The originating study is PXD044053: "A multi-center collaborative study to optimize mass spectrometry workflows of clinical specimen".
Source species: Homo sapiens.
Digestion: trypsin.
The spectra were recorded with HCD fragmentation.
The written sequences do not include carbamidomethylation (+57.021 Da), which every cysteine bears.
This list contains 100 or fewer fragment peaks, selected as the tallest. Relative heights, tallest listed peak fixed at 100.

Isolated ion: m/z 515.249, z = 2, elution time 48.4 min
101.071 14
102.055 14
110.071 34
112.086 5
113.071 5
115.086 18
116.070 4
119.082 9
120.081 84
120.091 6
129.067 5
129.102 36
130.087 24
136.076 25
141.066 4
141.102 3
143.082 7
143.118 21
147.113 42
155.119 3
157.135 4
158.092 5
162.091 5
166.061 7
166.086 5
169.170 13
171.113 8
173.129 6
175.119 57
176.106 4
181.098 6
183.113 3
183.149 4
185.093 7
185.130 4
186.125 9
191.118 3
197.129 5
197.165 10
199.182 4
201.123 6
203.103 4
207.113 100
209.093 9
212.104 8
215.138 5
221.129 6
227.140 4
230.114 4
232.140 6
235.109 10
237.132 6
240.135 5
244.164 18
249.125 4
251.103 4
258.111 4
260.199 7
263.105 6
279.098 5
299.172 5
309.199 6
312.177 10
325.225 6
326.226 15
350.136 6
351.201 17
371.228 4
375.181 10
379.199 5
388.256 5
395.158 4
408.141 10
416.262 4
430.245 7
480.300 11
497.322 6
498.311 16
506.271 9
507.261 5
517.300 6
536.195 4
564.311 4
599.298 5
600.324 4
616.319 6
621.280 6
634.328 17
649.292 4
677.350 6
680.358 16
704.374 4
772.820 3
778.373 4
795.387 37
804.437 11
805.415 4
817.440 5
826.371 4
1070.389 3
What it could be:
- SFDYEQLK, 0.99
Mods: none
Protein match: Protocadherin-10 (PCDH10, Q9P2E7)
Location: 530-537
Species: Homo sapiens
Measured neutral mass: 1028.483 Da
Explained peaks:
101.07 → Imm-Q
102.06 → Imm-E
120.08 → Imm-F
129.10 → y1-H2O
130.09 → y1-NH3
136.08 → Imm-Y
147.11 → y1
207.11 → a2
235.11 → b2
260.20 → y2
350.14 → b3
371.23 → y3-NH3
388.26 → y3
408.14 → internal DYE
517.30 → y4
680.36 → y5
778.37 → y6-NH3
795.39 → y6